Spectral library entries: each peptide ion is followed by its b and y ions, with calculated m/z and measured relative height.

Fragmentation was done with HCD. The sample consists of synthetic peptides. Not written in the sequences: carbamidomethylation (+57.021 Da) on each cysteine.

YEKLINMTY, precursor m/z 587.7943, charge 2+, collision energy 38
182.081	100	y1
283.129	51	y2
293.113	19	b2
381.213	7	b6++
421.208	13	b3
534.292	39	b4
647.376	17	b5
761.419	20	b6
882.475	5	y7
892.460	9	b7

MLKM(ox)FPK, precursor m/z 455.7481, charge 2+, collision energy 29
147.113	18	y1
244.166	36	y2
245.132	22	b2
333.686	14	y5++
373.227	6	b3
390.228	40	y6++
391.234	22	y3
520.262	5	b4
538.269	32	y4
666.364	100	y5
764.383	3	b6
779.448	45	y6

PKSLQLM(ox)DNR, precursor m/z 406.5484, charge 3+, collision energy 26
175.119	8	y1
226.155	13	b2
276.116	13	y4++
277.668	6	b5++
289.162	75	y2
313.187	8	b3
332.658	19	y5++
334.211	8	b6++
404.189	86	y3
426.271	6	b4
465.242	7	b8++
551.224	100	y4
554.330	23	b5
560.793	23	y9++
664.308	46	y5
667.414	12	b6
792.367	5	y6